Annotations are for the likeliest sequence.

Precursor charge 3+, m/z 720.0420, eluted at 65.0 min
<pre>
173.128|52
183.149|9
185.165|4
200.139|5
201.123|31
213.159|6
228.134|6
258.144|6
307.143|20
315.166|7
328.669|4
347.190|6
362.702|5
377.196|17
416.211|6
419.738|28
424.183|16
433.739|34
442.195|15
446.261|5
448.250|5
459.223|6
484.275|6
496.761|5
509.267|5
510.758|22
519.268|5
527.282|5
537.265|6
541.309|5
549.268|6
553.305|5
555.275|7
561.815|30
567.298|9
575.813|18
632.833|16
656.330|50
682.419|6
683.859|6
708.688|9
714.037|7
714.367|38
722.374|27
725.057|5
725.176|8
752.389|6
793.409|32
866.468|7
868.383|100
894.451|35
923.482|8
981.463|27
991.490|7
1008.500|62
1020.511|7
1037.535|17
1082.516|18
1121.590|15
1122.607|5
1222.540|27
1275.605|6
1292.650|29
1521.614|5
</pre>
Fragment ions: 200.139 -> NL-CO internal; 228.134 -> NL internal; 258.144 -> y2-H2O+; 328.669 -> b5++; 347.190 -> y3+; 377.196 -> b6++; 433.739 -> b7++; 446.261 -> y4+; 510.758 -> b9-NH3++; 519.268 -> b9++; 541.309 -> b4+; 567.298 -> b10-NH3++; 575.813 -> b10++; 632.833 -> b11++; 656.330 -> b5+; 714.037 -> parent-H2O+++; 714.367 -> parent-NH3+++; 722.374 -> y6+; 793.409 -> y7+; 866.468 -> b7+; 894.451 -> y8+; 923.482 -> b8+; 991.490 -> y9-NH3+; 1008.500 -> y9+; 1020.511 -> b9-NH3+; 1037.535 -> b9+; 1121.590 -> y10+; 1275.605 -> y12-NH3+; 1292.650 -> y12+
Hits: {"[+27.9949]-LRKDDPIGNLNTAFEVAEK": "toss-up", "LRK[+27.9949]DDPIGNLNTAFEVAEK": "long shot"}
These differ only in where the modification sits.
Observed mass: 2157.104 Da

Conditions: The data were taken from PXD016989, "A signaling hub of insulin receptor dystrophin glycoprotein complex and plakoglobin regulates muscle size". The sample comes from Mus musculus. Enzyme used for proteolysis: trypsin. Note that the data were acquired on Q Exactive with HCD fragmentation.